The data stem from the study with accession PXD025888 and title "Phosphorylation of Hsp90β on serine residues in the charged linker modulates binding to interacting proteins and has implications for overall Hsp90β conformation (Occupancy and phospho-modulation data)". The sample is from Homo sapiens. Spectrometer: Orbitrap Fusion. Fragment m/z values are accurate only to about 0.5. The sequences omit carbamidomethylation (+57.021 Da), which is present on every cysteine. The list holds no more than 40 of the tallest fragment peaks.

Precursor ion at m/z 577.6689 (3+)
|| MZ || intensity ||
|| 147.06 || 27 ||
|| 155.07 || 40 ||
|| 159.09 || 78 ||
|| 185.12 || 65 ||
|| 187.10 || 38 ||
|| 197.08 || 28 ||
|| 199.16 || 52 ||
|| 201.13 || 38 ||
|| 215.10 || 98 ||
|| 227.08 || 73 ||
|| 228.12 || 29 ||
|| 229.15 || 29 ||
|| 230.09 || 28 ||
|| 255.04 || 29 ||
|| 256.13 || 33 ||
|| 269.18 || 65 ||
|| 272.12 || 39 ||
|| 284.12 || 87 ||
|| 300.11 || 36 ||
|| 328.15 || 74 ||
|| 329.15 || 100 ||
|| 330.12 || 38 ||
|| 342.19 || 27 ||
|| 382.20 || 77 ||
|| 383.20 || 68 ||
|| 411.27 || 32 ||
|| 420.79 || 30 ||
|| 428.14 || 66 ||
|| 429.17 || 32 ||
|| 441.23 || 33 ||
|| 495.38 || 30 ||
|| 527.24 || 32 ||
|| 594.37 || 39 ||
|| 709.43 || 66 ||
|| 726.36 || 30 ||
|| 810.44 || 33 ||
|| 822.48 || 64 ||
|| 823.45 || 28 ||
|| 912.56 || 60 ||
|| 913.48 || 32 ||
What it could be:
- VNDVVPWVLDVILNK(+8) 0.99
Molecular formula: C75[13C]6H131N17[15N]2O22; Theoretical neutral mass: 1729.9858 Da; Precursor mass error: -0.5 ppm; Matched intensity: 39%; Backbone bonds with an ion: 11 of 14
Identified fragments: y1 (155.07), imm. W (159.09), b2-17 (197.08), y2 (269.18), b3 (329.15), y3 (382.20), b4 (428.14), y4 (495.38), b5 (527.24), y5 (594.37), y6 (709.43), b7 (810.44), y7 (822.48), y7 13C (823.45)